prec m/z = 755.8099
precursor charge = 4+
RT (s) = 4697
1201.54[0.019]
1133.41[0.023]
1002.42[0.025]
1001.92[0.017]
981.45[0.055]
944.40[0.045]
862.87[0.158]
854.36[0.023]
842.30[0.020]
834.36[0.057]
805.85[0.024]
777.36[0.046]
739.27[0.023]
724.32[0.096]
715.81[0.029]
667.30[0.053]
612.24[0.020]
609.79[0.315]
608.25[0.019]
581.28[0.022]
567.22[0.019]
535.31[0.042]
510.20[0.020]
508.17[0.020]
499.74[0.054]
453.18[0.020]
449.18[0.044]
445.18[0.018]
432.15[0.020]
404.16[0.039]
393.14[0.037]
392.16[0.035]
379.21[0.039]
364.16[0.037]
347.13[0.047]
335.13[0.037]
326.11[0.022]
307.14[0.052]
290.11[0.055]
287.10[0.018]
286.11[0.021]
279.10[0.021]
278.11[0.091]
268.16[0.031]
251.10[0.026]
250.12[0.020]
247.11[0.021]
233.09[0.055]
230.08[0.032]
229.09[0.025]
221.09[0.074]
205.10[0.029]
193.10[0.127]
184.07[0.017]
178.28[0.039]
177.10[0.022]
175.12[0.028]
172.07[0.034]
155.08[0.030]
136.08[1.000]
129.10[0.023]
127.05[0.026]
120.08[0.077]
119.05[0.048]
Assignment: GAYGGGYGGYDDYGGYNDGYGFGSDRFGR
Estimated confidence: strong
Modifications: none
Precursor mass error: +1.2 ppm
Explained intensity: 79%
Protein match: Heterogeneous nuclear ribonucleoprotein H2 (Hnrnph2, P70333)
Position in protein: 234-262
Protein's organism: Mus musculus
Identified fragments:
- 120.08: immonium F
- 136.08: immonium Y
- 172.07: int. GGG
- 175.12: y1
- 177.10: int. GF-CO
- 193.10: int. YG-CO
- 205.10: int. GF
- 221.09: int. YG
- 230.08: int. ND
- 250.12: int. YN-CO
- 251.10: int. YD-CO
- 268.16: y4^2
- 278.11: int. YN
- 279.10: int. YD
- 287.10: int. NDG
- 335.13: int. GYN
- 379.21: y3
- 392.16: int. GGYN
- 393.14: int. YND
- 445.18: b6-H2O
- 499.74: y9^2
- 535.31: y4
- 581.28: y10^2
- 608.25: b7-H2O
- 609.79: y11^2
- 667.30: y12^2
- 715.81: y13-NH3^2
- 724.32: y13^2
- 777.36: y7-NH3
- 805.85: y14^2
- 834.36: y15^2
- 854.36: y16-NH3^2
- 862.87: y16^2
- 944.40: y17^2
- 981.45: y9-NH3
- 1001.92: y18^2
- 1002.42: y18^2 M+1
- 1133.41: b12
- 1201.54: y11-NH3

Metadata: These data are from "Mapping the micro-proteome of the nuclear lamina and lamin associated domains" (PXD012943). The analysed material came from Mus musculus. Digestion of the proteins employed trypsin. Spectra were recorded on LTQ Orbitrap using HCD fragmentation.